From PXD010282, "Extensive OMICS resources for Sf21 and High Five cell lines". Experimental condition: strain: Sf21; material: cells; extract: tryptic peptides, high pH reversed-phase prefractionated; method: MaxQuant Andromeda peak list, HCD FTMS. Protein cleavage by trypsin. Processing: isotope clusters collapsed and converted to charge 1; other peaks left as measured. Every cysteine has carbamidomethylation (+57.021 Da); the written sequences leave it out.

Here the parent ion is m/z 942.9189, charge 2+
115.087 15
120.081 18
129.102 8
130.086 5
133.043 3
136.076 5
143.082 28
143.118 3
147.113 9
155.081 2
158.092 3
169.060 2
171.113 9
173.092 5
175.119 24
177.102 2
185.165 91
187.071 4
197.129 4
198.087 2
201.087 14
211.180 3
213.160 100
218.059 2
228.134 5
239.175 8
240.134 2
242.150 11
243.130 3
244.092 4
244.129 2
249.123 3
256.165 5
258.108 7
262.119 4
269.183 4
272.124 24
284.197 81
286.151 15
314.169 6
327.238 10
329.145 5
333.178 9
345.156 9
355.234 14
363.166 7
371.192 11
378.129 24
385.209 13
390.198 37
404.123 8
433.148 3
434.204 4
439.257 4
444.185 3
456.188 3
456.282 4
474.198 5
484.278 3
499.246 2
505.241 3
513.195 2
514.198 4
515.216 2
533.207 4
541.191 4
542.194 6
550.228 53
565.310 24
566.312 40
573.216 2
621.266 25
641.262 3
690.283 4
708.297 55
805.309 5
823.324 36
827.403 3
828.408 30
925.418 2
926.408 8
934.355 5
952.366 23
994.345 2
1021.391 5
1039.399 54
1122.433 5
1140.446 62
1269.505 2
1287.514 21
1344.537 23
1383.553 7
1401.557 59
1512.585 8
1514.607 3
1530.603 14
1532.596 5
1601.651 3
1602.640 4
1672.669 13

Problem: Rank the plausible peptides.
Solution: LVAAEGGFTSEDSACGGEK (almost certain, 99%)

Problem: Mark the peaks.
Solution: 115.087 AA-CO internal; 120.081 imm. F; 129.102 y1-H2O; 130.086 y1-NH3; 133.043 imm. C(cam); 143.082 AA internal; 143.118 VA-CO internal; 147.113 y1; 169.060 EG-H2O internal; 171.113 VA internal; 173.092 AE-CO internal; 185.165 a2; 187.071 EG internal; 201.087 AE internal; 213.160 b2; 218.059 CG internal; 242.150 VAA internal; 244.092 EGG internal; 249.123 FT internal; 258.108 AEG internal; 262.119 GGF internal; 272.124 AAE internal; 284.197 b3; 327.238 a4; 329.145 AAEG internal; 333.178 y3; 355.234 b4; 363.166 GGFT internal; 371.192 VAAE internal; 390.198 y4; 404.123 CGGE internal; 456.282 a5; 484.278 b5; 533.207 y5-NH3; 550.228 y5; 621.266 y6; 690.283 y7-H2O; 708.297 y7; 805.309 y8-H2O; 823.324 y8; 934.355 y9-H2O; 952.366 y9; 1021.391 y10-H2O; 1039.399 y10; 1122.433 y11-H2O; 1140.446 y11; 1269.505 y12-H2O; 1287.514 y12; 1344.537 y13; 1383.553 y14-H2O; 1401.557 y14; 1512.585 y15-H2O; 1530.603 y15; 1601.651 y16; 1672.669 y17

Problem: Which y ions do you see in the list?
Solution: y1, y3, y4, y5, y6, y7, y8, y9, y10, y11, y12, y13, y14, y15, y16 and y17.

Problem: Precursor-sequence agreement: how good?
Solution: Error in ppm: +1.3 (calculated m/z 942.9176).

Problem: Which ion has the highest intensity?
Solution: Peak at m/z 213.160, assigned b2: the first 2 residues (LV), charge 1+.

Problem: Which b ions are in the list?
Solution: b2, b3, b4 and b5.